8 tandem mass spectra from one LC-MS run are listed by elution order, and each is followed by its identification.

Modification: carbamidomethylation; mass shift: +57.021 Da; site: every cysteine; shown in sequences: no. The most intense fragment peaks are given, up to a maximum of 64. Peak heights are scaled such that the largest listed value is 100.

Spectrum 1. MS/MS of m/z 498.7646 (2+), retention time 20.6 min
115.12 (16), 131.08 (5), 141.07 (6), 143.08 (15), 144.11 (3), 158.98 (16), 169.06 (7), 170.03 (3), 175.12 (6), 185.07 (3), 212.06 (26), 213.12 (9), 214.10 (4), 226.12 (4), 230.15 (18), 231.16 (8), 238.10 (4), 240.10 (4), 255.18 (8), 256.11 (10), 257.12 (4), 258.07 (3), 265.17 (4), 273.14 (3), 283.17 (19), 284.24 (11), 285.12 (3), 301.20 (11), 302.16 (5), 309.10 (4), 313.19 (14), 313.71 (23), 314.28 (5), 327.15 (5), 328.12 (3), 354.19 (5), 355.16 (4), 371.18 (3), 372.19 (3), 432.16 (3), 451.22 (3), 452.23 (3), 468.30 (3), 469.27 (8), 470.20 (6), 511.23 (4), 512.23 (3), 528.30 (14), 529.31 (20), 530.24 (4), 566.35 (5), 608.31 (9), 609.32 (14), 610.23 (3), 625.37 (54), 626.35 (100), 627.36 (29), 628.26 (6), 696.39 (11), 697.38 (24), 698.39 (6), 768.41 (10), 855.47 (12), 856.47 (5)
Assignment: AASAAPPQQR (confidence 99%)
Modified residues: none
Precursor error: -0.2 ppm
Cleavages seen: 7 of 9
Protein: Phytanoyl-CoA dioxygenase (CHLRE_07g320900v5, A0A2K3DJ17)
Protein's organism: Chlamydomonas reinhardtii
Observed mass: 995.515 Da
Order not shown by the fragments: none
Fragment matches: a2 at 115.12, b2 at 143.08, y1 at 175.12, b3-H2O at 212.06, b3 at 230.15, a4 at 273.14, b4-H2O at 283.17, b4 at 301.20, y5^2 at 313.19, b5-H2O at 354.19, b5 at 372.19, b6-H2O at 451.22, b6 at 469.27, y4 at 528.30, b7 at 566.35, y5-NH3 at 608.31, y5 at 625.37, y6 at 696.39

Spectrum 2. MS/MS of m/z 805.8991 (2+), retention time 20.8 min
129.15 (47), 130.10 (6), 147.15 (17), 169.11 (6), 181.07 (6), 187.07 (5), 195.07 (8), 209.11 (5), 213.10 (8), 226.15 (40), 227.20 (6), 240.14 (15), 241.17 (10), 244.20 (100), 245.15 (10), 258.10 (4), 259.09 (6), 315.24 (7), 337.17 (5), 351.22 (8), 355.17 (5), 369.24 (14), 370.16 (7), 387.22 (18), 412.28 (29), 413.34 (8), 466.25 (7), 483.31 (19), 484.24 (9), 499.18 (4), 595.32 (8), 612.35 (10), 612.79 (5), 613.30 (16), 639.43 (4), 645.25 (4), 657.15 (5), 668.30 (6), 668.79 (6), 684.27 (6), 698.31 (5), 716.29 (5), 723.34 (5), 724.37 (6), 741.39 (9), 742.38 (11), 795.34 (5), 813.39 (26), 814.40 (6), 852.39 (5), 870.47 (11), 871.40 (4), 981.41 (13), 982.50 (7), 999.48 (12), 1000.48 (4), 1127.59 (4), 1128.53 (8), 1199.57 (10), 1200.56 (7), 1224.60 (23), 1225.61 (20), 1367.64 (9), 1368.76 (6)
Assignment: KEEPKEEEEAPAPK (confidence 99%)
Modified residues: none
Precursor error: +0.1 ppm
Cleavages seen: 8 of 13
Protein: Uncharacterized protein (CHLRE_02g081250v5, A0A2K3E0L8)
Protein's organism: Chlamydomonas reinhardtii
Observed mass: 1609.784 Da
Order not shown by the fragments: K1-E2, K5-E9
Fragment matches: y1-H2O at 129.15, y1 at 147.15, y2-H2O at 226.15, b2-H2O at 240.14, y2 at 244.20, b2 at 258.10, y3 at 315.24, b3-H2O at 369.24, b3 at 387.22, y4 at 412.28, y4 13C at 413.34, y5 at 483.31, b4 at 484.24, y6 or b5 at 612.35, y11^2 at 613.30, b6 or y7 at 741.39, y8 or b7 at 870.47, b8-H2O or y9-H2O at 981.41, y9 or b8 at 999.48, y10 at 1127.59, b9 at 1128.53, b10 at 1199.57, b10 13C at 1200.56, y11 at 1224.60, y11 13C at 1225.61, b12 at 1367.64, b12 13C at 1368.76

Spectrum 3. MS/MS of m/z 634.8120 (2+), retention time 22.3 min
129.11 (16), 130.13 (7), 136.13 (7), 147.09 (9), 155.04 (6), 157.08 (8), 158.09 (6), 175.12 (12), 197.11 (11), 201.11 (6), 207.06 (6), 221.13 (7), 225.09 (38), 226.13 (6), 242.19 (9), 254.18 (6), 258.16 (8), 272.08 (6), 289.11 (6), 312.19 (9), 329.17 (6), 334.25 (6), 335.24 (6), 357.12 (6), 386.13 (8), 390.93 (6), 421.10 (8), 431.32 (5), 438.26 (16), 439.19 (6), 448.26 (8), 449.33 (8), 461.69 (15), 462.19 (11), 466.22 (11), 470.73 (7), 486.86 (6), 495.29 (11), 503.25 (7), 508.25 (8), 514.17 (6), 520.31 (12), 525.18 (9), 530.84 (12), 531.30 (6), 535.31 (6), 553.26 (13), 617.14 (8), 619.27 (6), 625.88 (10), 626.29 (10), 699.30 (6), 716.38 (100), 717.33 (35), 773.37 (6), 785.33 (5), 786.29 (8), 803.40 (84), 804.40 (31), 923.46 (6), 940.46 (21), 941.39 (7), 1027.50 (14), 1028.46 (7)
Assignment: AGLSHSPVCAGGR (confidence 99%)
Modified residues: only the fixed ones
Precursor error: +0.2 ppm
Cleavages seen: 9 of 12
Protein: Low-CO2 inducible protein LCIC (LciC, Q75NZ1)
Protein's organism: Chlamydomonas reinhardtii
Observed mass: 1267.609 Da
Order not shown by the fragments: A1-G2, C9-A10
Fragment matches: b2 at 129.11, y1-H2O at 157.08, y1 at 175.12, b3 at 242.19, y3-NH3 at 272.08, y3 at 289.11, b4-NH3 at 312.19, b4 at 329.17, a5 at 438.26, b5-H2O at 448.26, b5 at 466.22, y9^2 at 470.73, y5-NH3 at 503.25, y5 at 520.31, b6-H2O at 535.31, b6 at 553.26, y6 at 619.27, parent-H2O^2 at 625.88, y7-NH3 at 699.30, y7 at 716.38, y7 13C at 717.33, y8-H2O at 785.33, y8-NH3 at 786.29, y8 at 803.40, y8 13C at 804.40, y9-NH3 at 923.46, y9 at 940.46, y9 13C at 941.39, y10 at 1027.50, y10 13C at 1028.46

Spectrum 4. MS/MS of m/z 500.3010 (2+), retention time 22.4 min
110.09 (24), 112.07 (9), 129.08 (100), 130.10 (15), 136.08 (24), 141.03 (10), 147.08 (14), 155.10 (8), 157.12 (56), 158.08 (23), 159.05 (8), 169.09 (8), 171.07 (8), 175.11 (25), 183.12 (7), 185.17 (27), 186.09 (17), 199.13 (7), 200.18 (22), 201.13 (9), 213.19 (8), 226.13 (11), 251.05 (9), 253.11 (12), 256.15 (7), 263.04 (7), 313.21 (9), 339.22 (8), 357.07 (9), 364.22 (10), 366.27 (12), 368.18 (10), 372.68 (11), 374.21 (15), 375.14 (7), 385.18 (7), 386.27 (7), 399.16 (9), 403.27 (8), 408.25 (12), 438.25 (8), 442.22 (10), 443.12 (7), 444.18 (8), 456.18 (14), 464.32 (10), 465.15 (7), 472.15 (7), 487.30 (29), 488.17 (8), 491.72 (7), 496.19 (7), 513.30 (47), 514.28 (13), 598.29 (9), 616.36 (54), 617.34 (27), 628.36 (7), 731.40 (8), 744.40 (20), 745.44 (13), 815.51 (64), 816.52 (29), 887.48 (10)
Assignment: AIAKELAQR (confidence 99%)
Modified residues: none
Precursor error: +0.2 ppm
Cleavages seen: 6 of 8
Protein: 60S ribosomal protein L7a (CHLRE_12g529651v5, A0A2K3D4Q4)
Protein's organism: Chlamydomonas reinhardtii
Observed mass: 998.587 Da
Order not shown by the fragments: A1-I2, A7-Q8
Fragment matches: a2 or y1-H2O at 157.12, y1 at 175.11, b2 at 185.17, b3 at 256.15, b4-H2O at 366.27, y6^2 at 372.68, y3 at 374.21, y7^2 at 408.25, y4 at 487.30, y4 13C at 488.17, b5-NH3 at 496.19, b5 at 513.30, b5 13C at 514.28, y5-H2O at 598.29, y5 at 616.36, y5 13C at 617.34, y6 at 744.40, y6 13C at 745.44, y7 at 815.51, y7 13C at 816.52

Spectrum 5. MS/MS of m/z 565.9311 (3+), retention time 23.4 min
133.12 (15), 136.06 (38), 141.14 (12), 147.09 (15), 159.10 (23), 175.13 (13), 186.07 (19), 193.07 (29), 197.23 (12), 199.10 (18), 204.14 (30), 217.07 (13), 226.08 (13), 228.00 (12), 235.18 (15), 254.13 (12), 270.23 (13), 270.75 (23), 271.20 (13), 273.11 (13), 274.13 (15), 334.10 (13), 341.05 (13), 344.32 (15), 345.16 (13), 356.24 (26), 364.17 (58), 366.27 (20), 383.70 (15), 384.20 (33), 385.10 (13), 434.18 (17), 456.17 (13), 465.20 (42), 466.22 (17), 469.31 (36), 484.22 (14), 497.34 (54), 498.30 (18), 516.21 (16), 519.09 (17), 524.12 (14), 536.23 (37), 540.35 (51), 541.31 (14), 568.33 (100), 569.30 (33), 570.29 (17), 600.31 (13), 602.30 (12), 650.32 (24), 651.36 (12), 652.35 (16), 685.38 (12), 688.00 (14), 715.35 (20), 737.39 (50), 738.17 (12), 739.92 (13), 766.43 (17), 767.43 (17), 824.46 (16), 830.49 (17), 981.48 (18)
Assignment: GRGILAM(+15.99)DESNATCGK (confidence 99%)
Modified residues: oxidation on M7
Precursor error: -0.1 ppm
Cleavages seen: 13 of 15
Protein: Fructose-bisphosphate aldolase 1, chloroplastic (ALDCHL, Q42690)
Protein's organism: Chlamydomonas reinhardtii
Observed mass: 1694.771 Da
Order not shown by the fragments: G1-G3
Fragment matches: b3^2 at 136.06, y1 at 147.09, a2 or y2-H2O at 186.07, y2 at 204.14, b3-NH3 at 254.13, b3 at 271.20, a4 at 356.24, y3 at 364.17, b4-H2O at 366.27, b4 at 384.20, y8^2 at 434.18, y4 at 465.20, y4 13C at 466.22, a5 at 469.31, b5 at 497.34, b5 13C at 498.30, y5 at 536.23, a6 at 540.35, b6 at 568.33, b6 13C at 569.30, y11^2 at 600.31, y6 at 650.32, y6 13C at 651.36, b7 at 715.35, y7 at 737.39, b8 at 830.49, y9 at 981.48

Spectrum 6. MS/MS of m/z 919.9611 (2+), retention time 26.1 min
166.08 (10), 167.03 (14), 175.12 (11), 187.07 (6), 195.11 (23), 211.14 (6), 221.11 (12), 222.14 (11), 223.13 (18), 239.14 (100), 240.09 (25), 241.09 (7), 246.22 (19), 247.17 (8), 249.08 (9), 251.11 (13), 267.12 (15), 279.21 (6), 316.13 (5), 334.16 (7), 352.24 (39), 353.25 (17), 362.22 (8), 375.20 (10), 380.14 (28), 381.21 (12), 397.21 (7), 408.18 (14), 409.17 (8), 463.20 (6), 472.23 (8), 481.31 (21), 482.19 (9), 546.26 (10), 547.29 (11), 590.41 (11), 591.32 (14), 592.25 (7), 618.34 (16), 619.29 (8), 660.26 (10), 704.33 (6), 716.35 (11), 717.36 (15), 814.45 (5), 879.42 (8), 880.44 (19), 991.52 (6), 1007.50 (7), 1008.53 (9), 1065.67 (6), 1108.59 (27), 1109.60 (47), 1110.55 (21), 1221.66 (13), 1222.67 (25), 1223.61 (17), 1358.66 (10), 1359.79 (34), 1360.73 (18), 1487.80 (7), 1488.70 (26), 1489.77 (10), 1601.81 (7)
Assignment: THIEHITQYGIGNEAR (confidence 99%)
Modified residues: none
Precursor error: +0.3 ppm
Cleavages seen: 12 of 15
Observed mass: 1837.908 Da
Order not shown by the fragments: T1-H2, G10-I11, G12-N13
Fragment matches: y1 at 175.12, a2 at 211.14, b2-H2O at 221.11, b2 at 239.14, y2 at 246.22, b3-H2O at 334.16, b3 at 352.24, y3 at 375.20, b4-H2O at 463.20, y4-NH3 at 472.23, b4 at 481.31, y5 at 546.26, a5 at 590.41, b5 at 618.34, b5 13C at 619.29, y7 at 716.35, b7-H2O at 814.45, y8 at 879.42, y9 at 1007.50, y10 at 1108.59, y11 at 1221.66, y12 at 1358.66, y13 at 1487.80

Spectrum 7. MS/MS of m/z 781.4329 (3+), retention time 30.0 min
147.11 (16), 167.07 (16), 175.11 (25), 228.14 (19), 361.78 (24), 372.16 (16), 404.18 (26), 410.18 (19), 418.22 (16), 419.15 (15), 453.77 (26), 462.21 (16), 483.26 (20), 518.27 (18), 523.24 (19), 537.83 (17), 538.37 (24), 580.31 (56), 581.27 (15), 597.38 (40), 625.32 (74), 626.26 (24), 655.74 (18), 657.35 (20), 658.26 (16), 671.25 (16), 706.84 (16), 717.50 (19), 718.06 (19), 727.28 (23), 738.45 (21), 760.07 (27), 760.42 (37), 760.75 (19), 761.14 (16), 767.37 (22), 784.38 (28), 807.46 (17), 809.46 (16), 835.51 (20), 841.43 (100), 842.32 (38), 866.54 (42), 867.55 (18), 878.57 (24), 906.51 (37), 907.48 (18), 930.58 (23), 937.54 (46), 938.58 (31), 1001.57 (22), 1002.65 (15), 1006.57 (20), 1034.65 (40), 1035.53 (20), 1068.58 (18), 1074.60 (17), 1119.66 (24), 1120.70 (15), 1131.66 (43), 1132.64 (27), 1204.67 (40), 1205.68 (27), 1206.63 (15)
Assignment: SQRGPVPLAQLGHAVQRPVGM(+15.99)K (confidence 90%)
Modified residues: oxidation on M21
Precursor error: -1.4 ppm
Cleavages seen: 10 of 21
Protein: Nucleoplasmin-like domain-containing protein (CHLRE_12g551050v5, A0A2K3D658)
Protein's organism: Chlamydomonas reinhardtii
Observed mass: 2341.277 Da
Order not shown by the fragments: S1-R3, G4-V6, L11-G12, V15-M21
Fragment matches: y1 at 147.11, b7^2 at 361.78, b3 at 372.16, b8^2 at 418.22, b9^2 at 453.77, b6 at 625.32, b6 13C at 626.26, b13^2 at 671.25, b14^2 at 706.84, a8 at 807.46, b8 at 835.51, b9 at 906.51, b9 13C at 907.48, y8 at 930.58, y9 at 1001.57, y9 13C at 1002.65, a10 at 1006.57, b10 at 1034.65, b10 13C at 1035.53, b12 at 1204.67, b12 13C at 1205.68

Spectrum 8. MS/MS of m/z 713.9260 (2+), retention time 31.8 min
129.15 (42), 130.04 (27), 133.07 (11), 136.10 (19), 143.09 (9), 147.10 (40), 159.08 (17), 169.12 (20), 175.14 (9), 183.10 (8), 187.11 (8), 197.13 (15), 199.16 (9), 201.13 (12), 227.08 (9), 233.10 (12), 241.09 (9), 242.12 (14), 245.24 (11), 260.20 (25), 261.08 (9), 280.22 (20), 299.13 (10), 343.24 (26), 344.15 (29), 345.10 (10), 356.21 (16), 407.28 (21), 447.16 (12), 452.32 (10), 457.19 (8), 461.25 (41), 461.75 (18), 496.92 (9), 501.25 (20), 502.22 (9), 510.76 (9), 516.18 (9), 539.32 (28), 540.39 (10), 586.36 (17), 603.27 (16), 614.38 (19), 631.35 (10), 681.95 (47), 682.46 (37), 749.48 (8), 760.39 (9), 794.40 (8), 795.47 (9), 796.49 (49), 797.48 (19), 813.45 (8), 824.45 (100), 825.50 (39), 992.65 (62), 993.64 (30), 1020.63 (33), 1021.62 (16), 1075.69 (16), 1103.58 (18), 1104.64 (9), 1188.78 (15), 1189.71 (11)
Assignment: GSSIRIPLPVM(+15.99)LK (confidence 99%)
Modified residues: oxidation on M11
Precursor error: -0.2 ppm
Cleavages seen: 7 of 12
Observed mass: 1425.837 Da
Order not shown by the fragments: G1-R5, P7-L8
Fragment matches: y1-H2O at 129.15, y1 at 147.10, y2-H2O at 242.12, y2 at 260.20, y3 at 407.28, b9^2 at 461.25, b5 at 501.25, b5 13C at 502.22, y5-NH3 or a6 at 586.36, y5 at 603.27, b6 at 614.38, y7-NH3 or a8 at 796.49, y7 at 813.45, b8 at 824.45, b8 13C at 825.50, b10 at 1020.63, b10 13C at 1021.62

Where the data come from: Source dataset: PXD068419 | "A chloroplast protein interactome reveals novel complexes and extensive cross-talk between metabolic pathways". Sample: Chlamydomonas reinhardtii. Recorded for this sample: material: cells; genotype: expressing Venus-3xFLAG-tagged chloroplast protein; treatment: anti-FLAG affinity purification; medium: TP medium, air bubbling, 150 umol photons m-2 s-1 light; extract: FLAG pull-down eluate, in-gel tryptic digest. The sample was digested using trypsin. Recorded on Orbitrap Fusion Lumos. Expect fragment mass errors of up to 0.5 m/z.